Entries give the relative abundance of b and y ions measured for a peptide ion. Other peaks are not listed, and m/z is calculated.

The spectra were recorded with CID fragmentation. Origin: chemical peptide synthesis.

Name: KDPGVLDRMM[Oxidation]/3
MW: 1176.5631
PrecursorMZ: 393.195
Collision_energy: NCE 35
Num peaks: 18
166.053 6 y1
244.129 2 b2
249.140 5 b5^2+
284.615 6 y4^2+
297.094 12 y2
305.682 29 b6^2+
341.182 100 b3
363.195 5 b7^2+
398.203 14 b4
441.246 30 b8^2+
453.195 7 y3
467.728 2 y8^2+
497.272 100 b5
506.766 22 b9^2+
525.241 3 y9^2+
568.222 69 y4
610.356 4 b6
681.306 17 y5

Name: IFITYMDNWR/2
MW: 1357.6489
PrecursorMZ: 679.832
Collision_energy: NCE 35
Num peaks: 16
261.160 38 b2
361.198 12 y2
374.244 15 b3
475.241 36 y3
549.755 28 y8^2+
590.268 39 y4
623.290 7 y9^2+
638.355 29 b5
721.309 81 y5
769.395 17 b6
884.372 74 y6
985.420 100 y7
998.465 7 b8
1098.504 72 y8
1184.544 6 b9
1245.572 4 y9

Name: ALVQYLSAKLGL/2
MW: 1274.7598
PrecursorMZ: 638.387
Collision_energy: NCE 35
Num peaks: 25
185.128 4 b2
189.123 7 y2
284.197 12 b3
302.207 26 y3
412.255 12 b4
430.302 64 y4
487.787 33 b9^2+
496.792 10 y9^2+
501.340 58 y5
544.329 11 b10^2+
546.327 45 y10^2+
572.840 33 b11^2+
575.319 36 b5
588.372 100 y6
602.869 4 y11^2+
688.403 66 b6
701.456 76 y7
775.435 31 b7
846.472 53 b8
864.519 66 y8
974.567 56 b9
992.578 34 y9
1087.651 59 b10
1091.646 10 y10
1144.672 13 b11

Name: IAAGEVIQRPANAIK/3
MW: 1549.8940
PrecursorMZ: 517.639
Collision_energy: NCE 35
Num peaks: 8
185.128 5 b2
469.775 1 b9^2+
505.809 2 y9^2+
555.343 3 y10^2+
619.864 2 y11^2+
648.375 8 y12^2+
683.894 100 y13^2+
719.412 24 y14^2+

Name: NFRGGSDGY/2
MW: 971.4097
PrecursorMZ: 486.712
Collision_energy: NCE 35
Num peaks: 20
182.081 59 y1
239.103 50 y2
262.119 23 b2
310.151 2 b6^2+
354.130 11 y3
356.156 2 y7^2+
367.664 4 b7^2+
396.175 25 b8^2+
418.220 49 b3
429.691 35 y8^2+
441.162 10 y4
475.241 6 b4
498.183 3 y5
532.263 20 b5
555.205 34 y6
619.295 28 b6
711.306 80 y7
734.322 75 b7
791.343 100 b8
858.374 7 y8

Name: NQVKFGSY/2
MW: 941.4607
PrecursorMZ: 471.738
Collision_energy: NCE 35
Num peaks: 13
182.081 25 y1
243.109 47 b2
269.113 7 y2
326.135 3 y3
342.177 22 b3
350.687 2 y6^2+
381.201 7 b7^2+
414.716 7 y7^2+
601.298 40 y5
617.341 3 b5
674.362 3 b6
700.366 100 y6
761.394 12 b7

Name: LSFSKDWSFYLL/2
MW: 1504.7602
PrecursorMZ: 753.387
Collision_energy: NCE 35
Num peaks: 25
245.186 10 y2
408.249 8 y3
432.716 1 b7^2+
435.224 2 b4
536.279 3 y8^2+
549.766 3 b9^2+
555.318 5 y4
563.319 9 b5
579.795 2 y9^2+
631.298 82 b10^2+
642.350 12 y5
653.329 16 y10^2+
678.346 39 b6
687.840 100 b11^2+
696.845 12 y11^2+
828.429 6 y6
864.425 31 b7
943.456 3 y7
951.457 15 b8
1071.551 4 y8
1098.526 38 b9
1158.583 6 y9
1261.589 50 b10
1305.651 4 y10
1374.673 3 b11

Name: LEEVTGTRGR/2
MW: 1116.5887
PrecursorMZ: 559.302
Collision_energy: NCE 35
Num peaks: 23
175.119 3 y1
232.140 6 y2
243.134 24 b2
273.659 2 y5^2+
324.183 6 y6^2+
372.177 20 b3
373.717 43 y7^2+
388.242 1 y3
438.238 100 y8^2+
443.735 5 b8^2+
471.245 6 b4
472.246 6 b9^2+
489.289 3 y4
502.760 7 y9^2+
546.311 10 y5
572.293 1 b5
629.314 3 b6
647.358 15 y6
730.362 4 b7
746.427 4 y7
875.469 5 y8
886.463 8 b8
943.484 5 b9

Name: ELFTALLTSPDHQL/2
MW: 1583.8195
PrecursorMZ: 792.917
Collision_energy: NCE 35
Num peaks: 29
243.134 2 b2
260.160 1 y2
390.202 7 b3
397.219 6 y3
399.193 1 y7^2+
455.735 3 y8^2+
491.250 2 b4
512.246 2 y4
547.796 3 y10^2+
562.287 8 b5
598.320 3 y11^2+
609.299 86 y5
663.340 10 b12^2+
671.854 21 y12^2+
675.371 18 b6
696.331 100 y6
727.370 39 b13^2+
728.396 13 y13^2+
797.379 3 y7
889.503 35 b8
910.463 33 y8
976.535 16 b9
1023.547 22 y9
1073.588 1 b10
1094.584 7 y10
1188.615 1 b11
1195.632 13 y11
1325.674 3 b12
1342.700 7 y12